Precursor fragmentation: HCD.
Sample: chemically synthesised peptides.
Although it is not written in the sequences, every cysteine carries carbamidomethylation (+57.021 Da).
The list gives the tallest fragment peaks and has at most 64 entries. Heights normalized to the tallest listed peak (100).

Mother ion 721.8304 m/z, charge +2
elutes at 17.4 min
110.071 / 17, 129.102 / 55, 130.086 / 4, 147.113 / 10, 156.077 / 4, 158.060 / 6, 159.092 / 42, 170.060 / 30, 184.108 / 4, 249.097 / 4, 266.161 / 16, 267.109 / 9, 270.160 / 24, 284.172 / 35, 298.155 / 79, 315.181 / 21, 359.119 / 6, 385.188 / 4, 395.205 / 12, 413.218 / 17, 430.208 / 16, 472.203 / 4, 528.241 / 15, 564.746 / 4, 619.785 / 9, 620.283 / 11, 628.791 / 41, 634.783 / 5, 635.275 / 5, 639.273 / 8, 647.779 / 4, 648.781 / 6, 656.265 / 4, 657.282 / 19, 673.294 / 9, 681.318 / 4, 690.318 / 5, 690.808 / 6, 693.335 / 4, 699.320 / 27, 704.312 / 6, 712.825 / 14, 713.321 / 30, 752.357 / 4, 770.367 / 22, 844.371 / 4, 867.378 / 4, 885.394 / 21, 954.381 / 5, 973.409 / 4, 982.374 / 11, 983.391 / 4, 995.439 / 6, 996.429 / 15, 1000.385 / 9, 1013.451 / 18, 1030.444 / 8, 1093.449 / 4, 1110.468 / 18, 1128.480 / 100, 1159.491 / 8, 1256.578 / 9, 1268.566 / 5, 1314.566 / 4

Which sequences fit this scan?
WKDQDIEDEHK
ID confidence: secure, 99%

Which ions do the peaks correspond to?
imm H 110.071
y1-H2O+ 129.102
y1-NH3+ 130.086
y1+ 147.113
imm W 159.092
int EH-H2O 249.097
y2-H2O+ 266.161
int EH 267.109
y2+ 284.172
b2-NH3+ 298.155
b2+ 315.181
int DQD 359.119
y3-H2O+ 395.205
y3+ 413.218
b3+ 430.208
int DQDI 472.203
y4+ 528.241
y9++ 564.746
y10-H2O++ 619.785
y10-NH3++ 620.283
y10++ 628.791
y5-H2O+ 639.273
b10++ 648.781
b5-NH3+ 656.265
y5+ 657.282
b5+ 673.294
precursor-H2O++ 712.825
precursor-NH3++ 713.321
y6-H2O+ 752.357
y6+ 770.367
y7-H2O+ 867.378
y7+ 885.394
y8-H2O+ 995.439
y8-NH3+ 996.429
y8+ 1013.451
b8+ 1030.444
y9-H2O+ 1110.468
y9+ 1128.480
b9+ 1159.491
y10+ 1256.578

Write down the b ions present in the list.
b2, b3, b5, b8, b9 and b10.

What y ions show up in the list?
y1, y2, y3, y4, y5, y6, y7, y8, y9 and y10.